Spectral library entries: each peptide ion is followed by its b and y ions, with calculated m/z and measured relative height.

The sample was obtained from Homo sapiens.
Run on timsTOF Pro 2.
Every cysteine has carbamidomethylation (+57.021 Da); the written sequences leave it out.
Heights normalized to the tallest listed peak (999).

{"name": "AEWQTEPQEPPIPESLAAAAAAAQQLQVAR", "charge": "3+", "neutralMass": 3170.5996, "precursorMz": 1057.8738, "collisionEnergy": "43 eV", "peakList": [
  {"mz": 201.09, "rel": 690, "label": "b2+"},
  {"mz": 246.16, "rel": 844, "label": "y2+"},
  {"mz": 345.22, "rel": 654, "label": "y3+"},
  {"mz": 387.17, "rel": 749, "label": "b3+"},
  {"mz": 473.28, "rel": 631, "label": "y4+"},
  {"mz": 515.22, "rel": 916, "label": "b4+"},
  {"mz": 586.37, "rel": 844, "label": "y5+"},
  {"mz": 616.27, "rel": 500, "label": "b5+"},
  {"mz": 714.43, "rel": 571, "label": "y6+"},
  {"mz": 745.32, "rel": 904, "label": "b6+"},
  {"mz": 842.48, "rel": 940, "label": "y7+"},
  {"mz": 883.48, "rel": 999, "label": "y18++"},
  {"mz": 913.52, "rel": 262, "label": "y8+"},
  {"mz": 984.56, "rel": 678, "label": "y9+"},
  {"mz": 1037.08, "rel": 643, "label": "y21++"},
  {"mz": 1055.60, "rel": 690, "label": "y10+"},
  {"mz": 1099.47, "rel": 131, "label": "b9+"},
  {"mz": 1101.60, "rel": 393, "label": "y22++"},
  {"mz": 1126.63, "rel": 119, "label": "y11+"},
  {"mz": 1196.52, "rel": 500, "label": "b10+"},
  {"mz": 1197.67, "rel": 535, "label": "y12+"},
  {"mz": 1214.15, "rel": 892, "label": "y24++"}
]}

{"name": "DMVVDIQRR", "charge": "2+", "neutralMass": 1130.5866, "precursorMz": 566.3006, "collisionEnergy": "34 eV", "peakList": [
  {"mz": 247.07, "rel": 293, "label": "b2+"},
  {"mz": 331.22, "rel": 356, "label": "y2+"},
  {"mz": 346.14, "rel": 377, "label": "b3+"},
  {"mz": 445.21, "rel": 235, "label": "b4+"},
  {"mz": 459.28, "rel": 267, "label": "y3+"},
  {"mz": 572.36, "rel": 555, "label": "y4+"},
  {"mz": 687.39, "rel": 999, "label": "y5+"},
  {"mz": 786.46, "rel": 471, "label": "y6+"},
  {"mz": 885.53, "rel": 366, "label": "y7+"},
  {"mz": 957.48, "rel": 209, "label": "b8+"}
]}

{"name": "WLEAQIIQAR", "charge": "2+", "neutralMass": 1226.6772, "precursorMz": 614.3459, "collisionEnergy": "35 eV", "peakList": [
  {"mz": 374.21, "rel": 470, "label": "y3+"},
  {"mz": 487.30, "rel": 999, "label": "y4+"},
  {"mz": 500.25, "rel": 200, "label": "b4+"},
  {"mz": 600.38, "rel": 699, "label": "y5+"},
  {"mz": 728.44, "rel": 380, "label": "y6+"},
  {"mz": 799.48, "rel": 979, "label": "y7+"},
  {"mz": 928.52, "rel": 450, "label": "y8+"},
  {"mz": 1041.61, "rel": 380, "label": "y9+"}
]}

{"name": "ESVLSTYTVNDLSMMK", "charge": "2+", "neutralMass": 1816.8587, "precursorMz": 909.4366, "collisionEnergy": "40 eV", "peakList": [
  {"mz": 316.15, "rel": 999, "label": "b3+"},
  {"mz": 409.19, "rel": 179, "label": "y3+"},
  {"mz": 429.23, "rel": 271, "label": "b4+"},
  {"mz": 496.23, "rel": 246, "label": "y4+"},
  {"mz": 516.27, "rel": 307, "label": "b5+"},
  {"mz": 609.31, "rel": 394, "label": "y5+"},
  {"mz": 617.31, "rel": 374, "label": "b6+"},
  {"mz": 724.34, "rel": 154, "label": "y6+"},
  {"mz": 780.38, "rel": 210, "label": "b7+"},
  {"mz": 838.38, "rel": 195, "label": "y7+"},
  {"mz": 937.45, "rel": 230, "label": "y8+"},
  {"mz": 1038.50, "rel": 312, "label": "y9+"},
  {"mz": 1201.56, "rel": 323, "label": "y10+"},
  {"mz": 1209.56, "rel": 215, "label": "b11+"},
  {"mz": 1302.61, "rel": 236, "label": "y11+"},
  {"mz": 1389.64, "rel": 261, "label": "y12+"},
  {"mz": 1502.72, "rel": 92, "label": "y13+"}
]}

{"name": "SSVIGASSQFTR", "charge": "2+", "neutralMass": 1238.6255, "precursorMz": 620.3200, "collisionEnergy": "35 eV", "peakList": [
  {"mz": 274.14, "rel": 173, "label": "b3+"},
  {"mz": 276.17, "rel": 313, "label": "y2+"},
  {"mz": 387.22, "rel": 209, "label": "b4+"},
  {"mz": 551.29, "rel": 333, "label": "y4+"},
  {"mz": 638.33, "rel": 281, "label": "y5+"},
  {"mz": 725.36, "rel": 341, "label": "y6+"},
  {"mz": 796.39, "rel": 409, "label": "y7+"},
  {"mz": 853.42, "rel": 835, "label": "y8+"},
  {"mz": 964.47, "rel": 325, "label": "b10+"},
  {"mz": 966.50, "rel": 999, "label": "y9+"},
  {"mz": 1065.57, "rel": 80, "label": "y10+"}
]}

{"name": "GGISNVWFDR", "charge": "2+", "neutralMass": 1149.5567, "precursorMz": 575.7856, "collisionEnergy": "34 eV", "peakList": [
  {"mz": 290.15, "rel": 490, "label": "y2+"},
  {"mz": 315.17, "rel": 699, "label": "b4+"},
  {"mz": 437.21, "rel": 672, "label": "y3+"},
  {"mz": 528.28, "rel": 209, "label": "b6+"},
  {"mz": 623.29, "rel": 963, "label": "y4+"},
  {"mz": 722.36, "rel": 999, "label": "y5+"},
  {"mz": 836.40, "rel": 372, "label": "y6+"},
  {"mz": 861.43, "rel": 363, "label": "b8+"},
  {"mz": 923.44, "rel": 245, "label": "y7+"}
]}

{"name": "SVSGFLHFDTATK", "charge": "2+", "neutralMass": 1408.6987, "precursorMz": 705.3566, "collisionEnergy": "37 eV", "peakList": [
  {"mz": 420.25, "rel": 885, "label": "y4+"},
  {"mz": 478.23, "rel": 818, "label": "b5+"},
  {"mz": 535.27, "rel": 875, "label": "y5+"},
  {"mz": 591.31, "rel": 428, "label": "b6+"},
  {"mz": 682.34, "rel": 999, "label": "y6+"},
  {"mz": 728.37, "rel": 409, "label": "b7+"},
  {"mz": 819.40, "rel": 476, "label": "y7+"},
  {"mz": 932.48, "rel": 428, "label": "y8+"},
  {"mz": 990.47, "rel": 504, "label": "b9+"},
  {"mz": 1223.61, "rel": 371, "label": "y11+"}
]}

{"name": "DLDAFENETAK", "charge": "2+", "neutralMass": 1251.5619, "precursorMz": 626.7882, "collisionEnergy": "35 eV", "peakList": [
  {"mz": 319.20, "rel": 896, "label": "y3+"},
  {"mz": 344.15, "rel": 755, "label": "b3+"},
  {"mz": 415.18, "rel": 474, "label": "b4+"},
  {"mz": 448.24, "rel": 548, "label": "y4+"},
  {"mz": 562.25, "rel": 289, "label": "b5+"},
  {"mz": 562.28, "rel": 385, "label": "y5+"},
  {"mz": 691.29, "rel": 503, "label": "b6+"},
  {"mz": 691.33, "rel": 999, "label": "y6+"},
  {"mz": 838.39, "rel": 407, "label": "y7+"},
  {"mz": 909.43, "rel": 377, "label": "y8+"},
  {"mz": 1024.46, "rel": 326, "label": "y9+"}
]}

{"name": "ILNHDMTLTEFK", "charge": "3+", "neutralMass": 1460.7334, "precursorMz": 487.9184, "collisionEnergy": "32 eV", "peakList": [
  {"mz": 423.22, "rel": 954, "label": "y3+"},
  {"mz": 520.27, "rel": 318, "label": "b9++"},
  {"mz": 524.27, "rel": 443, "label": "y4+"},
  {"mz": 561.27, "rel": 999, "label": "y9++"},
  {"mz": 593.30, "rel": 284, "label": "b5+"},
  {"mz": 637.36, "rel": 522, "label": "y5+"},
  {"mz": 724.34, "rel": 818, "label": "b6+"},
  {"mz": 825.39, "rel": 500, "label": "b7+"},
  {"mz": 869.44, "rel": 670, "label": "y7+"},
  {"mz": 984.47, "rel": 545, "label": "y8+"}
]}

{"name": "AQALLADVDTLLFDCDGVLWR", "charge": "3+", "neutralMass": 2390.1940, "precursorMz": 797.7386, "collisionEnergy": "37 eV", "peakList": [
  {"mz": 271.14, "rel": 999, "label": "b3+"},
  {"mz": 474.28, "rel": 622, "label": "y3+"},
  {"mz": 497.31, "rel": 408, "label": "b5+"},
  {"mz": 568.35, "rel": 367, "label": "b6+"},
  {"mz": 573.35, "rel": 530, "label": "y4+"},
  {"mz": 630.37, "rel": 489, "label": "y5+"},
  {"mz": 905.43, "rel": 255, "label": "y7+"},
  {"mz": 998.52, "rel": 92, "label": "b10+"},
  {"mz": 1020.46, "rel": 622, "label": "y8+"},
  {"mz": 1167.53, "rel": 500, "label": "y9+"},
  {"mz": 1280.61, "rel": 285, "label": "y10+"},
  {"mz": 1393.69, "rel": 296, "label": "y11+"}
]}

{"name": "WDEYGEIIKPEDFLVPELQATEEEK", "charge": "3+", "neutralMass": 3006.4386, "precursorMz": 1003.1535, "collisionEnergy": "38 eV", "peakList": [
  {"mz": 431.16, "rel": 270, "label": "b3+"},
  {"mz": 534.24, "rel": 66, "label": "y4+"},
  {"mz": 587.29, "rel": 846, "label": "y10++"},
  {"mz": 594.22, "rel": 416, "label": "b4+"},
  {"mz": 635.29, "rel": 343, "label": "y5+"},
  {"mz": 636.82, "rel": 605, "label": "y11++"},
  {"mz": 651.24, "rel": 547, "label": "b5+"},
  {"mz": 706.33, "rel": 518, "label": "y6+"},
  {"mz": 780.28, "rel": 656, "label": "b6+"},
  {"mz": 811.87, "rel": 846, "label": "b13++"},
  {"mz": 834.38, "rel": 387, "label": "y7+"},
  {"mz": 868.41, "rel": 620, "label": "b14++"},
  {"mz": 893.37, "rel": 73, "label": "b7+"},
  {"mz": 917.95, "rel": 510, "label": "b15++"},
  {"mz": 947.47, "rel": 233, "label": "y8+"},
  {"mz": 1006.45, "rel": 160, "label": "b8+"},
  {"mz": 1031.00, "rel": 539, "label": "b17++"},
  {"mz": 1058.05, "rel": 635, "label": "y18++"},
  {"mz": 1134.55, "rel": 387, "label": "b9+"},
  {"mz": 1151.57, "rel": 510, "label": "b19++"},
  {"mz": 1173.56, "rel": 999, "label": "y10+"},
  {"mz": 1179.11, "rel": 306, "label": "y20++"},
  {"mz": 1187.09, "rel": 233, "label": "b20++"},
  {"mz": 1207.62, "rel": 474, "label": "y21++"},
  {"mz": 1272.63, "rel": 168, "label": "y11+"},
  {"mz": 1353.67, "rel": 306, "label": "y23++"},
  {"mz": 1366.65, "rel": 314, "label": "b23++"},
  {"mz": 1411.19, "rel": 372, "label": "y24++"},
  {"mz": 1431.17, "rel": 190, "label": "b24++"}
]}

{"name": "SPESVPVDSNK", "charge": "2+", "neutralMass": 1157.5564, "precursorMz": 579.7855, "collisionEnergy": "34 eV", "peakList": [
  {"mz": 314.13, "rel": 375, "label": "b3+"},
  {"mz": 348.19, "rel": 586, "label": "y3+"},
  {"mz": 500.24, "rel": 624, "label": "b5+"},
  {"mz": 562.28, "rel": 384, "label": "y5+"},
  {"mz": 659.34, "rel": 336, "label": "y6+"},
  {"mz": 845.44, "rel": 999, "label": "y8+"},
  {"mz": 974.48, "rel": 692, "label": "y9+"}
]}